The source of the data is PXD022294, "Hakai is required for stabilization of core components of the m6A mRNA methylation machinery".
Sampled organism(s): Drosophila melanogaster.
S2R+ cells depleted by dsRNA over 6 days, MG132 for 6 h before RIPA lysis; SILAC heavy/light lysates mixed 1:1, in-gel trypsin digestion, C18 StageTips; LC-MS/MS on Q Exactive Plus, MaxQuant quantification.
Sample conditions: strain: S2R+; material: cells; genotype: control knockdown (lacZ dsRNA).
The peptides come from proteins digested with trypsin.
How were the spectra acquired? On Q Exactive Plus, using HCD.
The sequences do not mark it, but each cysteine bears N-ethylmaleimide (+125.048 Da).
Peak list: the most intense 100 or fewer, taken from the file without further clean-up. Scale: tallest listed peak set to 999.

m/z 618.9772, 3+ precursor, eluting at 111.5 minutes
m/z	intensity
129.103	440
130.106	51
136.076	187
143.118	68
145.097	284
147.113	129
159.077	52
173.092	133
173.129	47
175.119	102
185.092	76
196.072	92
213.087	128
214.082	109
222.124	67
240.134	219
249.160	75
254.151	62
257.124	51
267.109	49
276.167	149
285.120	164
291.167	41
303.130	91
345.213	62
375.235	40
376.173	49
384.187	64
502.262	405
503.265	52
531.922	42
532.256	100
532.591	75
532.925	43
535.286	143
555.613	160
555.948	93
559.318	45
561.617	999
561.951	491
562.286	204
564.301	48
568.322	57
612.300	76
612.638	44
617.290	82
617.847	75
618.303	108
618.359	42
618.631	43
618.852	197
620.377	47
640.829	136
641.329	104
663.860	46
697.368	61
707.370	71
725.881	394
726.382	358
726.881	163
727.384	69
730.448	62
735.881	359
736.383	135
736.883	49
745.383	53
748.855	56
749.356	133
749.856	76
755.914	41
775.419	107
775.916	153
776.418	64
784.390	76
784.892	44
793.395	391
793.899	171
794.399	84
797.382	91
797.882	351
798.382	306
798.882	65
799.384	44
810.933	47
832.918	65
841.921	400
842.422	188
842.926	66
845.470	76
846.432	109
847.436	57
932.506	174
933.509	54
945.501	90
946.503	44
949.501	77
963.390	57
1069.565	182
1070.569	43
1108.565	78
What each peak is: y1 at 175.119 | y3 at 375.235 | y6 at 730.448 | y7 at 845.470 | y8 at 932.506 | y9 at 1069.565 | y9 2+ at 535.286 | y12 2+ at 663.860 | y13 2+ at 707.370 | y14 2+ at 735.881 | y15 2+ at 793.395 | y16 2+ at 841.921 | y16 3+ at 561.617 | b2 at 173.092 | y15-H2O 2+ at 784.390 | y16-H2O 2+ at 832.918 | a2 at 145.097 | y16 3+ isotope at 561.951 | y16 3+ 2nd isotope at 562.286 | y14 2+ isotope at 736.383 | y14 2+ 2nd isotope at 736.883 | y15-H2O 2+ isotope at 784.892 | y15 2+ isotope at 793.899 | y15 2+ 2nd isotope at 794.399 | y16 2+ isotope at 842.422 | y16 2+ 2nd isotope at 842.926 | y8 isotope at 933.509 | y9 isotope at 1070.569
Possible identities:
1) TAPDGSGTVHSDELISLR - very strong, 99%
Monoisotopic mass: 1853.9119 Da; Mass error: -1.2 ppm; Protein match: HECT-type E3 ubiquitin transferase (HUWE1, X2JF73); Residues: 1850-1867; Protein's organism: Drosophila melanogaster; Precursor neutral mass: 1853.910 Da; Order not shown by the fragments: T1-A2, G7-V9, E13-I15, S16-L17
Probable co-eluting peptide: GSSAVGLTAYVTKDPETR/3 at m/z 617.99, with y2 at 276.167 | b4 at 303.130 | y4 at 502.262 | y5 at 617.290 | y6 at 745.383 | y7 at 846.432 | y8 at 945.501 | y9 at 1108.565